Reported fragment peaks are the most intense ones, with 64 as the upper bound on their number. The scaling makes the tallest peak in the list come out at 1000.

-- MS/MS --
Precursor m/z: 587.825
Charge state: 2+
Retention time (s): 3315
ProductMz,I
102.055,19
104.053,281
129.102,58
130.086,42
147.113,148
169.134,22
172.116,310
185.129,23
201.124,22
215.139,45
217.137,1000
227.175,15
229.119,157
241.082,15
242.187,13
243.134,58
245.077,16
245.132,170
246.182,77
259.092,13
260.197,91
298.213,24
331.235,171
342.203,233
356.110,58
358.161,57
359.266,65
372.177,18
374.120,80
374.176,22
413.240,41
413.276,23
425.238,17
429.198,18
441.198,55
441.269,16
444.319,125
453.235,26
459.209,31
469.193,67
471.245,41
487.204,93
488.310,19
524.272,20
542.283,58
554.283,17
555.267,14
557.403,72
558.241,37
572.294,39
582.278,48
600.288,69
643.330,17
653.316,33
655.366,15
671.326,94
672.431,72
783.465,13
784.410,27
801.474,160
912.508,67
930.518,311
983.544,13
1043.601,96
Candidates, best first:
* MLEEDLLALK, very strong, 99%
PTMs: none
Elemental formula: C52H91N11O17S
Share of listed intensity explained: 76%
Bond coverage: 9 of 9
From protein: 3-hydroxyisobutyryl-CoA hydrolase, mitochondrial (HIBCH, Q6NVY1)
Residues: 224-233
Neutral mass: 1173.635 Da
Stretches of unproven order: none
Labelled peaks: E immonium (102.055); M immonium (104.053); y1-H2O (129.102); y1-NH3 (130.086); y1 (147.113); int(LA) (185.129); int(DL-CO) (201.124); int(LE-CO) (215.139); a2 (217.137); int(LL) (227.175); int(DL) (229.119); int(EE-H2O) (241.082); y2-H2O (242.187); int(LE) (243.134); int(ED) (245.077); b2 (245.132); int(EE) (259.092); y2 (260.197); int(LLA) (298.213); y3 (331.235); int(DLL) (342.203); int(EED-H2O) (356.110); int(EDL) (358.161); int(LEE) (372.177); int(EED) (374.120); b3 (374.176); int(DLLA) (413.240); y4 (444.319); int(EDLL) (471.245); int(LEED) (487.204); y5 (557.403); y6 (672.431); y7-H2O (783.465); y7 (801.474); y8-H2O (912.508); y8 (930.518); y9 (1043.601)

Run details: Organism: Homo sapiens. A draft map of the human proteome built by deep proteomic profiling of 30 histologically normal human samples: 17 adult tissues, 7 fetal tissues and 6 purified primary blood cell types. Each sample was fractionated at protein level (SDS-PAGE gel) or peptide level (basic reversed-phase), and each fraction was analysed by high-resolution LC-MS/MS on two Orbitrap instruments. Sample details: clinical group: histologically normal; time: adult; material: kidney; extract: basic reversed-phase peptide fractionation; method: basic reversed-phase fractionation, LTQ Orbitrap Velos; fraction: 24. The spectra were recorded with HCD fragmentation.